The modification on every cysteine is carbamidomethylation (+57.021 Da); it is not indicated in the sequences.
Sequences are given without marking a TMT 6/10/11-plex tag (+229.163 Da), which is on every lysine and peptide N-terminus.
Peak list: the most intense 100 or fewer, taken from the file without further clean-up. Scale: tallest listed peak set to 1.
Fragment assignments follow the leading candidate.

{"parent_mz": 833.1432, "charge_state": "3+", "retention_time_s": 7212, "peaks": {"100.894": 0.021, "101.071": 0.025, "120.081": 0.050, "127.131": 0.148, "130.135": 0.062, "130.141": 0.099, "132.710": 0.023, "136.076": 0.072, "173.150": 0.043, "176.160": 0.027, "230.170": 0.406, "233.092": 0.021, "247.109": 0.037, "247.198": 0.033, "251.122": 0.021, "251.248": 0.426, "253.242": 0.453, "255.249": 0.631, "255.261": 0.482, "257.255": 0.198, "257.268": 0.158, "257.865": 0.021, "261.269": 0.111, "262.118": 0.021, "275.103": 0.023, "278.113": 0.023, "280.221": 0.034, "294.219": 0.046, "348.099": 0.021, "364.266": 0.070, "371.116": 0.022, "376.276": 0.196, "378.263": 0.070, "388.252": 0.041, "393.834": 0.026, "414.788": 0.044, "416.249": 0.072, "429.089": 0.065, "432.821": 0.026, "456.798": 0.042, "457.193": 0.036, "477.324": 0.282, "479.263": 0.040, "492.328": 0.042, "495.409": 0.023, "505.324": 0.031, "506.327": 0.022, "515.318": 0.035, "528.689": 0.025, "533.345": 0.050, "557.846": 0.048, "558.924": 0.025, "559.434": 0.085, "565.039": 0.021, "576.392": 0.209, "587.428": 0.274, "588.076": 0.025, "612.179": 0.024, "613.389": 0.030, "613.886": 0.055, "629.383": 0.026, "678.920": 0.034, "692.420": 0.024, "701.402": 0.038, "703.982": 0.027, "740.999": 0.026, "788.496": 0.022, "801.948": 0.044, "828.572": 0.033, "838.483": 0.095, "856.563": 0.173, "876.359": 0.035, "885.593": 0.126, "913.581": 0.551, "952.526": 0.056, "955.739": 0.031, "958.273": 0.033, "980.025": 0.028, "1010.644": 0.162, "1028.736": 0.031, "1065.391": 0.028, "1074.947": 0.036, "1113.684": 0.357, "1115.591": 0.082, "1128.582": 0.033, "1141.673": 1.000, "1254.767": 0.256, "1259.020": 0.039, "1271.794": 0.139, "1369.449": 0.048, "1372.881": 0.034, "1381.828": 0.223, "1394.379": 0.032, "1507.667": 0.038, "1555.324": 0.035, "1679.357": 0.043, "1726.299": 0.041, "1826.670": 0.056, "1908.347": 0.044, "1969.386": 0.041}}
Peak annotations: 376.276 y1 | 477.324 y2 | 576.392 y3 | 838.483 y5 | 952.526 y6 | 1115.591 y7 | 587.428 b1 | 294.219 b1++ | 378.263 b3++ | 856.563 b4 | 913.581 b5 | 1010.644 b6 | 1141.673 b7 | 1254.767 b8 | 559.434 a1 | 828.572 a4 | 885.593 a5 | 1113.684 a7 | 101.071 immonium Q | 120.081 immonium F | 136.076 immonium Y | 230.170 tag ion | 127.131 reporter ion | 130.135 reporter ion | 130.141 reporter ion
Matches:
  KPATGPMLQYNFDVTK | 0.99
Modifications: only the fixed ones; Chemical formula: C106[13C]12H188N23[15N]3O30S; Bond coverage: 13 of 15; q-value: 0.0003; Order not shown by the fragments: P2-A3, F12-D13

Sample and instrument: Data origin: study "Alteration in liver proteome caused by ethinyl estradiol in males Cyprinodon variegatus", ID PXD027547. The sample was obtained from Cyprinodon variegatus. Digestion was done with trypsin. Measured on LTQ Orbitrap Elite.